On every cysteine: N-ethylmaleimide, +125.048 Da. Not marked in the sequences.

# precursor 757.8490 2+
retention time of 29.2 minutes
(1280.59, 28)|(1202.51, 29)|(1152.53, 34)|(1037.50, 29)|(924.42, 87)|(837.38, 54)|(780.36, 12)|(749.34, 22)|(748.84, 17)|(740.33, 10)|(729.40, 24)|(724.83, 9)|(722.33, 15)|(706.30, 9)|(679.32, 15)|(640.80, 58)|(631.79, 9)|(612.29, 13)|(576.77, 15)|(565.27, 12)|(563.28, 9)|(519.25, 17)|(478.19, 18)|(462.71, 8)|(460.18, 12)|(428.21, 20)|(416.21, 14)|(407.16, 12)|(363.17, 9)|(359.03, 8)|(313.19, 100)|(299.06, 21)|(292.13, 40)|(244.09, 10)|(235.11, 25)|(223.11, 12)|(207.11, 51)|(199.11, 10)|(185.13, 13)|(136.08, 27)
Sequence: AYGADLSGTNHDQR[Label:13C(6)15N(4)]
Certainty: secure
Competing matches: none found
Explained intensity: 87%
Bond coverage: 13 of 13
Protein match: asparaginase (CG-6428, Q9W4N6)
Protein's organism: Drosophila melanogaster
Neutral mass: 1513.683 Da
Stretches of unproven order: none
Ions assigned: y2+ 313.19, y8+ 924.42, y12++ 640.80, y7+ 837.38, a2+ 207.11, b3+ 292.13, y10+ 1152.53, y9+ 1037.50, b12+ 1202.51, y12+ 1280.59, imm Y 136.08, b2+ 235.11, precursor-NH3++ 749.34, y3+ 428.21, b5+ 478.19, y9++ 519.25, precursor-H2O++ 748.84, y10++ 576.77, y13++ 722.33, y5+ 679.32, y1+ 185.13, y11++ 612.29, int. YGAD 407.16, y4+ 565.27, b5-H2O+ 460.18, y6+ 780.36, int. DQ 244.09, y12-H2O++ 631.79, b4+ 363.17, y8++ 462.71

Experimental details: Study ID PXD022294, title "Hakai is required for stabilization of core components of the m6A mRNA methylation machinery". organism=Drosophila melanogaster. Sample conditions: strain: S2R+; material: cells; silac mix: Hakai knockdown (heavy) vs lacZ control knockdown (light), forward. The enzyme used for digestion was trypsin. Measured on Q Exactive Plus (HCD).